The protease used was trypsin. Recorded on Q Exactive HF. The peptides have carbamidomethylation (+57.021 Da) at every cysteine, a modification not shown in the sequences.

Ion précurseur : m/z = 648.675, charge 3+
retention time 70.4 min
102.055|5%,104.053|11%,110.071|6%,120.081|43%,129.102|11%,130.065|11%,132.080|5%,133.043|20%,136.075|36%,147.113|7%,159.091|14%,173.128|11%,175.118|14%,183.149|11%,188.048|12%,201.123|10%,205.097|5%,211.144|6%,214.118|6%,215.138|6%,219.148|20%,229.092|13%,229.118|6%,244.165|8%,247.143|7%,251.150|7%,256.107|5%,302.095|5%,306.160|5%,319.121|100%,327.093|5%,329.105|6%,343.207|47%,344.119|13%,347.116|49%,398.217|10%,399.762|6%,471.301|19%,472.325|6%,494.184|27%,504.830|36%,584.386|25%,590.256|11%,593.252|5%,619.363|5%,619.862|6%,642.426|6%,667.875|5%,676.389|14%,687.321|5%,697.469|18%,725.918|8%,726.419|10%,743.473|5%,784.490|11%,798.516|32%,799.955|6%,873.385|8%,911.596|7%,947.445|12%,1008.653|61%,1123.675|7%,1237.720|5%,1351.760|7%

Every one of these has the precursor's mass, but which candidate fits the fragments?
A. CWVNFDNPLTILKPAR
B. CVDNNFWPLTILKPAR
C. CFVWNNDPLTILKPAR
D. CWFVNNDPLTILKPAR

D: CWFVNNDPLTILKPAR. How many b and y ions match? 13 for A, 10 for B, 16 for C and 19 for D.

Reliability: 0.99
Fragment assignments: 120.081 -> immonium F | 133.043 -> a1 | 159.091 -> immonium W | 175.118 -> y1 | 183.149 -> int(PL-CO) | 211.144 -> int(PL) | 214.118 -> int(VN) | 215.138 -> int(LT) | 219.148 -> int(FV-CO) | 229.092 -> int(NN) | 247.143 -> int(FV) | 319.121 -> a2 | 329.105 -> b2-H2O | 343.207 -> y3 | 344.119 -> int(NND) | 347.116 -> b2 | 399.762 -> y7^2 | 471.301 -> y4 | 494.184 -> b3 | 504.830 -> y9^2 | 584.386 -> y5 | 593.252 -> b4 | 619.363 -> y11^2 | 619.862 -> y11^2 isotope | 667.875 -> y12-NH3^2 | 676.389 -> y12^2 | 697.469 -> y6 | 725.918 -> y13^2 | 726.419 -> y13^2 isotope | 798.516 -> y7 | 911.596 -> y8 | 1008.653 -> y9 | 1123.675 -> y10 | 1237.720 -> y11 | 1351.760 -> y12